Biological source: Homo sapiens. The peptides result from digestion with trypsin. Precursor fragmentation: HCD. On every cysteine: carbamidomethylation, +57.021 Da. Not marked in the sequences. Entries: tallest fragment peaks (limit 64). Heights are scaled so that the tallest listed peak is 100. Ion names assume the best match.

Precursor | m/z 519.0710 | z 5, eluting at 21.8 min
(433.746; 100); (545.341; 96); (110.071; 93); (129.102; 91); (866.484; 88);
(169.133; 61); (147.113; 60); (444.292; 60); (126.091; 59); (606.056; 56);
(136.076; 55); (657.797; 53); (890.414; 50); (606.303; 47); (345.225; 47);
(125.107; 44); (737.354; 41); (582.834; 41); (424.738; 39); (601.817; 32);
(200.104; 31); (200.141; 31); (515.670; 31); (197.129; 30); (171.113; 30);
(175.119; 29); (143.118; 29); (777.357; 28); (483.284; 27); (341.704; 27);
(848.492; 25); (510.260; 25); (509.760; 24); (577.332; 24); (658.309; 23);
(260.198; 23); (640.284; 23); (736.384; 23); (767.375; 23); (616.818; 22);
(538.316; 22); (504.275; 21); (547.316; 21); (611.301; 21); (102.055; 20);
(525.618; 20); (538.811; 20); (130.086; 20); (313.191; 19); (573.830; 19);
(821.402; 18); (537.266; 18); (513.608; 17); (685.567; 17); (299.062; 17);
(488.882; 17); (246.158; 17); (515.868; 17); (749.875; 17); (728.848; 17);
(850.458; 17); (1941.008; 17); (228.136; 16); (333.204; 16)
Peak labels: 175.119 = y1, 246.158 = y2, 345.225 = y3, 444.292 = y4, 545.341 = y5, 341.704 = y6++, 228.136 = y6+++, 866.484 = y8, 433.746 = y8++, 483.284 = y9++, 547.316 = y10++, 582.834 = y11++, 525.618 = y14+++, 171.113 = b1, 611.301 = b5, 657.797 = b10++, 424.738 = y8-H2O++, 573.830 = y11-H2O++, 143.118 = a1, 515.670 = precursor-NH3^5, 169.133 = int PV-CO, 197.129 = int PV, 200.104 = int AQ, 102.055 = E immonium, 110.071 = H immonium, 136.076 = Y immonium, 515.868 = precursor-NH3^5 isotope
Suggested sequence: [+42.0106]-KPVDEYKDCHLAQVPSHTVVAR
Match probability: 90%
Modified residues: acetylation on the N-terminus
Elemental formula: C113H179N33O35S
Monoisotopic mass: 2590.2962 Da
Matched intensity: 51%
Cleavages seen: 14 of 21
Measured neutral mass: 2590.319 Da
Residues the ladder does not order: P2-E5, Y6-D8, C9-H10, P15-S16